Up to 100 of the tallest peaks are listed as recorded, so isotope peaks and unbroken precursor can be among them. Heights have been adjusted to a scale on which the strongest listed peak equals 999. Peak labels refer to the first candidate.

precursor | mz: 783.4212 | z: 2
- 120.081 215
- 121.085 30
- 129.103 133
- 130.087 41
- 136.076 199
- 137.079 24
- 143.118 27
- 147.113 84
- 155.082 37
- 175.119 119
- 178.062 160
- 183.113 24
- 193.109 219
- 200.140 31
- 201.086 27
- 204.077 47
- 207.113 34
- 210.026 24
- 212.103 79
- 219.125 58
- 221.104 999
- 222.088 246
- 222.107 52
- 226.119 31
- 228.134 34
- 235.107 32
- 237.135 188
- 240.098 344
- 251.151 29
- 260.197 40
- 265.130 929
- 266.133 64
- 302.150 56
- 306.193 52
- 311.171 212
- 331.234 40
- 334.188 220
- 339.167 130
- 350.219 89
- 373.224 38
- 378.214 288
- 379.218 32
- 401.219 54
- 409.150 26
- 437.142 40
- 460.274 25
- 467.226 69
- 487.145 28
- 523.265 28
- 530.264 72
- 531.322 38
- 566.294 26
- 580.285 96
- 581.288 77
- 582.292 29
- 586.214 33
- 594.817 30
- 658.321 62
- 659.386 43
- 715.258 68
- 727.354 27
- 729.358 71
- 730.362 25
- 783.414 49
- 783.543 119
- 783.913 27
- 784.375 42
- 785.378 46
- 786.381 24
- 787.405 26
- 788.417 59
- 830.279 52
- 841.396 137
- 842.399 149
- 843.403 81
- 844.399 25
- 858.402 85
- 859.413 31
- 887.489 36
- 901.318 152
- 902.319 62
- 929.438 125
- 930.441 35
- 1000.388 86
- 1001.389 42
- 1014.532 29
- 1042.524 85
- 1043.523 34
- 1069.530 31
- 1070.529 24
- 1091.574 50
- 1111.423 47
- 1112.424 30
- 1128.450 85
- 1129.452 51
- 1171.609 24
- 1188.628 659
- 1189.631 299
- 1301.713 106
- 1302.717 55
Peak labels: 265.13 b2, 1188.63 y11, 1189.63 y11 M+1, 378.21 b3, 120.08 immonium F, 237.14 a2, 129.10 y1-H2O, 1301.71 y12, 350.22 a3, 147.11 y1, 530.26 int. PGFVE, 266.13 b2 M+1, 658.32 int. PGFVEQ, 788.42 y7, 302.15 int. PGF, 1302.72 y12 M+1, 401.22 int. PGFV, 1091.57 y10, 130.09 y1-NH3, 331.23 y3, 260.20 y2, 887.49 y8, 379.22 b3 M+1, 594.82 y11++, 121.09 immonium F M+1, 460.27 y4, 1171.61 y11-NH3
Possible identities:
- (+26)-THLPGFVEQAEALK (prob. 0.90)
Modified residues: an acetaldehyde adduct on the N-terminus
Theoretical neutral mass: 1564.8249 Da
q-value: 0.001
Protein match: Peroxiredoxin-5, mitochondrial (PRDX5, P30044)
Protein positions: 103-116
Species: Homo sapiens
Observed mass: 1564.828 Da

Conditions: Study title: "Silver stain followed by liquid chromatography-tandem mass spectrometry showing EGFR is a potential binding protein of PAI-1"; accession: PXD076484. The sample analysed here came from Homo sapiens. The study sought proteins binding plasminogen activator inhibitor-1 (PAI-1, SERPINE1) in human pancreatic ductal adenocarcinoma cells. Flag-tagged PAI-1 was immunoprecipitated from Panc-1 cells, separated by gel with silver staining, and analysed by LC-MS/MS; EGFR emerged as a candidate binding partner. Conditions of this sample: strain: Panc-1; material: pancreatic ductal adenocarcinoma cells; treatment: pull-down with bait Flag-PAI-1; extract: anti-Flag immunoprecipitate. Digestion enzyme: trypsin. Measured on Q Exactive Plus (HCD).